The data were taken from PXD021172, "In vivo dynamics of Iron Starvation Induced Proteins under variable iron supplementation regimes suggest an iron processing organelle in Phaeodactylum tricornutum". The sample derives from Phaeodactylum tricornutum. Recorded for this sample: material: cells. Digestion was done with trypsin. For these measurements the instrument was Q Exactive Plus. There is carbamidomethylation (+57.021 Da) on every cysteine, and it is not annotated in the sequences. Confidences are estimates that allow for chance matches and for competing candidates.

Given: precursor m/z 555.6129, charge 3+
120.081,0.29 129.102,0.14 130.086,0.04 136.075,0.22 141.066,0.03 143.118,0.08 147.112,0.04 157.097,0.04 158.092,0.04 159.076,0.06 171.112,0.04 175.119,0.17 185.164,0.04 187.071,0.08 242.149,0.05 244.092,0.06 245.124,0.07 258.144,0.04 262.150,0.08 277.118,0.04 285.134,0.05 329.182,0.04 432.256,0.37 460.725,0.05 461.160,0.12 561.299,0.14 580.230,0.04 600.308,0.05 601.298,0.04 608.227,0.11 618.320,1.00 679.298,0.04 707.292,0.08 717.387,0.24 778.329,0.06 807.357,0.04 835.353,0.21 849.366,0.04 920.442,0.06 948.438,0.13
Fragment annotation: 175.119 (y1); 262.150 (y2); 432.256 (y4); 561.299 (y5); 618.320 (y6); 717.387 (y7); 461.160 (b3); 608.227 (b4); 707.292 (b5); 778.329 (b6); 835.353 (b7); 948.438 (b8); 158.092 (y1-NH3); 245.124 (y2-NH3); 600.308 (y6-H2O); 601.298 (y6-NH3); 580.230 (a4); 679.298 (a5); 807.357 (a7); 920.442 (a8); 129.102 (internal-VG-CO); 143.118 (internal-VA-CO); 157.097 (internal-VG); 159.076 (internal-GE-CO); 171.112 (internal-VA); 187.071 (internal-GE); 242.149 (internal-AGL); 244.092 (internal-GEG); 258.144 (internal-GLS); 285.134 (internal-HF); 120.081 (immonium F); 136.075 (immonium Y)
Leading candidate: YCHFVAGLVGEGLSR 99%
Molecular formula: C74H113N21O21S
Monoisotopic mass: 1663.8141 Da
Mass error: +1.7 ppm
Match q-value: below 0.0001
Species: Phaeodactylum tricornutum